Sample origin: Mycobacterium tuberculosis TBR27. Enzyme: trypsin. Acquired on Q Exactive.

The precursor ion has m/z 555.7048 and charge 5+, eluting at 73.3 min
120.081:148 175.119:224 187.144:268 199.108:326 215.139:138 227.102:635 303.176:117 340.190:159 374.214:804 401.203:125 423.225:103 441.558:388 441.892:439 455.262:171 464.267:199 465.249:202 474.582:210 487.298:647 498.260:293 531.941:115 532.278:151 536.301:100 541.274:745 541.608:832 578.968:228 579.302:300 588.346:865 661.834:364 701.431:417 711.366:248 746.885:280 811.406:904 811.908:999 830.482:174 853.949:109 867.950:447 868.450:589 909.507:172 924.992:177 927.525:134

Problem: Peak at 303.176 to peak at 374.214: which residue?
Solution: The gap amounts to 71.038; the matching residue is alanine (A) at residue mass 71.037.

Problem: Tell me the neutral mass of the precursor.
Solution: 2773.488 Da, i.e. (m/z − 1.00728) × 5.

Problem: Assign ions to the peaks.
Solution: y(1)+ +R 175.119; y(2)+ +Q 303.176; y(3)+ +A 374.214; y(4)+ +L 487.298; y(5)+ +T 588.346; y(6)+ +L 701.431; y(8)+ +PE 927.525; y(8)++ 464.267; b(8)++ 401.203; b(13)++ 661.834; b(13)+++ 441.558; b(14)++ +V 711.366; b(14)+++ 474.582; b(15)++ +A 746.885; b(15)+++ 498.260; b(16)++ +E 811.406; b(16)+++ 541.274; b(17)++ +L 867.950; b(17)+++ 578.968; y(8)-H2O+ 909.507; y(8)-H2O++ 455.262; internal LT-CO 187.144; internal PE-CO 199.108; internal LT 215.139; internal PE 227.102; internal LPE 340.190; b(13)+++ iso1 441.892; b(16)+++ iso1 541.608; b(17)+++ iso1 579.302; b(16)++ iso1 811.908; b(17)++ iso1 868.450

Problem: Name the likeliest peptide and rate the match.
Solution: HGELLGGHLVGHDVAELLPELTLAQR
Posterior probability: 99%
Alternative assignments: none

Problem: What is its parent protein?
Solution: Dihydrolipoyl dehydrogenase (lpdC, P9WHH9), residues 403 to 428.

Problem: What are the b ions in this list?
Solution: b8, b13, b14, b15, b16 and b17.

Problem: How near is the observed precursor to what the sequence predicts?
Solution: The m/z should be 555.7048 in theory, so the error is 0.0 ppm.

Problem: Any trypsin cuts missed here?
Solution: No site was missed.